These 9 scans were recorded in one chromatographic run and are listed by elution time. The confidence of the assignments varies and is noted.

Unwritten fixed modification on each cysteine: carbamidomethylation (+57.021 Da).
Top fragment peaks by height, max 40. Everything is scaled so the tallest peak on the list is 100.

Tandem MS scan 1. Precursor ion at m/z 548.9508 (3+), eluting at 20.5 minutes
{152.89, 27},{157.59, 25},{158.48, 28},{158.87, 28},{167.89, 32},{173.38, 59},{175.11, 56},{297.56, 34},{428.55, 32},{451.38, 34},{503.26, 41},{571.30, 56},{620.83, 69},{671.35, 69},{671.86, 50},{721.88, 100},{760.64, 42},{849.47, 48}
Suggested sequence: TTTTVGLGQAM[+15.9949]HQVGK, 90%
Marked peaks: a_2 (175.11), y_11++ (571.30), y_12++ (620.83), y_13++ (671.35), y_14++ (721.88)

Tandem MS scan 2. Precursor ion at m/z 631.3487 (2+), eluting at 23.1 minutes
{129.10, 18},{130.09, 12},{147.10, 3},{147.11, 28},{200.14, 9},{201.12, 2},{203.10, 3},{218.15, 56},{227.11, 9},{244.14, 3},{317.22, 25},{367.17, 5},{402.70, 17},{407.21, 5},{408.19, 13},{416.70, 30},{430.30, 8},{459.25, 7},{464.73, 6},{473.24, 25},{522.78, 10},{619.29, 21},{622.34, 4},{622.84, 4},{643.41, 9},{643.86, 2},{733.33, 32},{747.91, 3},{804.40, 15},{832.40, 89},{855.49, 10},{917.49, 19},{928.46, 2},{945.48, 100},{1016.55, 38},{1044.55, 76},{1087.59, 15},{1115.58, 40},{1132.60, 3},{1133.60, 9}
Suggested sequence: SRYPDNVLVAK, 99%
Marked peaks: y_1-H2O (129.10), y_1-NH3 (130.09), y_1 (147.11), y_2-H2O (200.14), y_2-NH3 (201.12), y_2 (218.15), b_2-NH3 (227.11), b_2 (244.14), y_3 (317.22), b_6++ (367.17), b_3 (407.21), b_7-NH3++ (408.19), b_7++ (416.70), y_4 (430.30), b_8-NH3++ (464.73), b_8++ (473.24), b_9++ (522.78), b_5 (619.29), precursor-H2O++ (622.34), precursor-H2O++ 13C (622.84), y_6 (643.41), b_6 (733.33), a_7 (804.40), b_7 (832.40), y_8 (855.49), a_8 (917.49), b_8-NH3 (928.46), b_8 (945.48), a_9 (1016.55), b_9 (1044.55), a_10 (1087.59), b_10 (1115.58)

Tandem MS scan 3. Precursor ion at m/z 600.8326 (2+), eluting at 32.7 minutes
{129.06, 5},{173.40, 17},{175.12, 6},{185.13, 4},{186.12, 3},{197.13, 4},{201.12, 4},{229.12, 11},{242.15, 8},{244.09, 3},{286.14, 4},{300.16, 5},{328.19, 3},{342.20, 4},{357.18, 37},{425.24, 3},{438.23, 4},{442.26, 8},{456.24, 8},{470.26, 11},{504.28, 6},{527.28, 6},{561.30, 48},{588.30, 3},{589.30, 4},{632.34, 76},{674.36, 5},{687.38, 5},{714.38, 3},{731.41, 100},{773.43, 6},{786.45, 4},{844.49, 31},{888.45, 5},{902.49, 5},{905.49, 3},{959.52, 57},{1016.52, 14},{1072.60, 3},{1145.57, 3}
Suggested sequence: GAIDIVAGSIER, 99%
Marked peaks: b_2 (129.06), y_1 (175.12), int(AI) (185.13), int(SI) (201.12), int(ID) (229.12), b_3 (242.15), int(AID) (300.16), int(DIV) (328.19), int(IDI) (342.20), b_4 (357.18), a_5 (442.26), b_5 (470.26), y_4 (504.28), y_5 (561.30), y_6 (632.34), y_7-NH3 (714.38), y_7 (731.41), y_8 (844.49), y_9 (959.52), y_10 (1072.60)

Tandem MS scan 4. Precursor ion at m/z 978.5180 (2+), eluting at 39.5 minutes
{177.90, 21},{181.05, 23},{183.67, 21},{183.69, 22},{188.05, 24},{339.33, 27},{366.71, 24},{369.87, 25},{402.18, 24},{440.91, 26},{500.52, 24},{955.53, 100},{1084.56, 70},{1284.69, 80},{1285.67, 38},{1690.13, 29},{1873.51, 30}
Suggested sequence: ELATSGLSLEPEILGDGVR, 60%
Marked peaks: y_9 (955.53), y_10 (1084.56), y_12 (1284.69)

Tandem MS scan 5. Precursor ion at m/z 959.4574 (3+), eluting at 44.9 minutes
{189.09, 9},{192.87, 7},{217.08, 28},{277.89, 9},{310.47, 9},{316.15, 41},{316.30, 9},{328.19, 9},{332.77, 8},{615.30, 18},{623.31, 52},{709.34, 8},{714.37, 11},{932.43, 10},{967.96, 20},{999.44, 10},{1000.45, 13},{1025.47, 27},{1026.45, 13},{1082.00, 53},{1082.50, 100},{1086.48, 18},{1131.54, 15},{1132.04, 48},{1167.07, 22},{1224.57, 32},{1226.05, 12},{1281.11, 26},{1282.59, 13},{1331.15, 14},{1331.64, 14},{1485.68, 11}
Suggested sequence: SEVLDAVLDAGAHLGNDISGFGDPDYTK, 90%
Marked peaks: a_2 (189.09), b_2 (217.08), b_3 (316.15), int(VLD) (328.19), b_6 (615.30), y_5 (623.31), b_7 (714.37), y_18++ (932.43), y_19++ (967.96), y_9 (999.44), y_20++ (1025.47), y_21++ (1082.00), y_21++ 13C (1082.50), y_10 (1086.48), y_22++ (1131.54), y_23++ (1167.07), y_24++ (1224.57), y_25++ (1281.11)

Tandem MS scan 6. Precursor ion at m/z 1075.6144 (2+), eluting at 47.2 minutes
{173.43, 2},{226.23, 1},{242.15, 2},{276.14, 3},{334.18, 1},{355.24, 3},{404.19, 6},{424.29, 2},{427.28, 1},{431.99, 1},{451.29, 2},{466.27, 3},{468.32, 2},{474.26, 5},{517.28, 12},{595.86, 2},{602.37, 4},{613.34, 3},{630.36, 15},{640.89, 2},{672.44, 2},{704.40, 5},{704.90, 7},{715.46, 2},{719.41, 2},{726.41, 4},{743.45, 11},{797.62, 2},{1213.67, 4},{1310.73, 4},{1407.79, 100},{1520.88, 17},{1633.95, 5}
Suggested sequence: FQQLIIPPPSIEDTIGILR, 90%
Marked peaks: int(QL) (242.15), b_2 (276.14), int(QLI) (355.24), b_3 (404.19), b_4 (517.28), a_5 (602.37), b_5-NH3 (613.34), b_5 (630.36), y_6 (672.44), y_13++ (704.40), y_13++ 13C (704.90), b_6-NH3 (726.41), b_6 (743.45), y_11 (1213.67), y_12 (1310.73), y_13 (1407.79), y_14 (1520.88), y_15 (1633.95)

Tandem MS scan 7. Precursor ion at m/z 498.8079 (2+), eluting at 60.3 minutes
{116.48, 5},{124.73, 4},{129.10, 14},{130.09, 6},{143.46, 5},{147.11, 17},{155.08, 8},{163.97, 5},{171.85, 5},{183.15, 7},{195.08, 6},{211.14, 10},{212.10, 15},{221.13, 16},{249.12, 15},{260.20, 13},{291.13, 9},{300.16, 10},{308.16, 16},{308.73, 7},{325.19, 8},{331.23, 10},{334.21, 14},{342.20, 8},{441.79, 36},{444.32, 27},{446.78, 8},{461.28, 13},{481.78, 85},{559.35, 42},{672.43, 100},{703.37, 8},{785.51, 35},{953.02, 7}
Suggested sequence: NPLLDIALK, 99%
Marked peaks: y_1-H2O (129.10), y_1-NH3 (130.09), y_1 (147.11), int(PL-CO) (183.15), b_2-NH3 (195.08), int(PL) (211.14), b_2 (212.10), y_2 (260.20), int(DIA) (300.16), b_3-NH3 (308.16), b_3 (325.19), y_3 (331.23), int(LLD) (342.20), y_8++ (441.79), y_4 (444.32), y_5 (559.35), y_6 (672.43), y_7 (785.51)

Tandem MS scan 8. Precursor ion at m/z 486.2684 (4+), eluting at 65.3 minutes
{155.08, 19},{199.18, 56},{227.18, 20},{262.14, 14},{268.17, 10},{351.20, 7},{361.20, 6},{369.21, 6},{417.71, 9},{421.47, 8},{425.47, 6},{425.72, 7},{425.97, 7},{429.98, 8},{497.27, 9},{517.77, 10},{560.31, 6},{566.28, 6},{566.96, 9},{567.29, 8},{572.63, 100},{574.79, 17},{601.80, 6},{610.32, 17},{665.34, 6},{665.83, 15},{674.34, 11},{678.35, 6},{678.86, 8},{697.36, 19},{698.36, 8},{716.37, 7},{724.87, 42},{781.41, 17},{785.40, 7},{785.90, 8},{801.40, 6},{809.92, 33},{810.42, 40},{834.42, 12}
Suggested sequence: LLPGITQANSLHHQAVDK, 99%
Marked peaks: int(PG) (155.08), a_2 (199.18), b_2 (227.18), y_2 (262.14), int(LPG) (268.17), y_3 (361.20), y_7++ (417.71), int(PGITQ) (497.27), y_9++ (517.77), y_5 (560.31), y_10-NH3++ (566.28), y_16+++ (572.63), y_10++ (574.79), y_11-NH3++ (601.80), y_11++ (610.32), y_12-H2O++ (665.34), y_12-NH3++ (665.83), y_12++ (674.34), y_6 (697.36), y_13++ (724.87), y_14++ (781.41), y_15-NH3++ (801.40), y_15++ (809.92), y_15++ 13C (810.42), y_7 (834.42)

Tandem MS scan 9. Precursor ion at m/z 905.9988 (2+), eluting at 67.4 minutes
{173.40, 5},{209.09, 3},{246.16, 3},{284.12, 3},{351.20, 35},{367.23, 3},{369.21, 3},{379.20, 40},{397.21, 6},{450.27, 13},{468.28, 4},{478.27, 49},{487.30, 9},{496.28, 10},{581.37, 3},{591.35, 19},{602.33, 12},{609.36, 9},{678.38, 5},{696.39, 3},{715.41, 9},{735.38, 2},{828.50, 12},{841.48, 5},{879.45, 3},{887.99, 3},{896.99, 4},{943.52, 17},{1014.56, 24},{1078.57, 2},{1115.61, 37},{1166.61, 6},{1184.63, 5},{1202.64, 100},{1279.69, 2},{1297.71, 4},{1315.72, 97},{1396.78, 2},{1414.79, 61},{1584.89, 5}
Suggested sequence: EPGIVLSTADLIDQLAR, 99%
Marked peaks: b_2-H2O (209.09), y_2 (246.16), b_3 (284.12), int(PGIV) (367.23), a_4 (369.21), b_4-H2O (379.20), b_4 (397.21), a_5 (468.28), b_5-H2O (478.27), y_4 (487.30), b_5 (496.28), a_6 (581.37), b_6-H2O (591.35), y_5 (602.33), b_6 (609.36), b_7-H2O (678.38), b_7 (696.39), y_6 (715.41), y_7 (828.50), y_16++ (841.48), precursor-H2O++ (896.99), y_8 (943.52), y_9 (1014.56), b_11-H2O (1078.57), y_10 (1115.61), y_11-H2O (1184.63), y_11 (1202.64), y_12-H2O (1297.71), y_12 (1315.72), y_13-H2O (1396.78), y_13 (1414.79), y_15 (1584.89)

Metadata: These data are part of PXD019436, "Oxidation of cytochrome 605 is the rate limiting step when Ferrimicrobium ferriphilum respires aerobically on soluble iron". Species: Ferrimicrobium acidiphilum DSM 19497. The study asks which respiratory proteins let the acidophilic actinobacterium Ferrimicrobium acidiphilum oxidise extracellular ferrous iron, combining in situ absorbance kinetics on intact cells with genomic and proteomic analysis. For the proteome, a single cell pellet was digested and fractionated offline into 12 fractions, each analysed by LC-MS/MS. Conditions of this sample: strain: DSM 19497; material: cells. Protease: trypsin. Spectra from Orbitrap Fusion, fragmentation method HCD.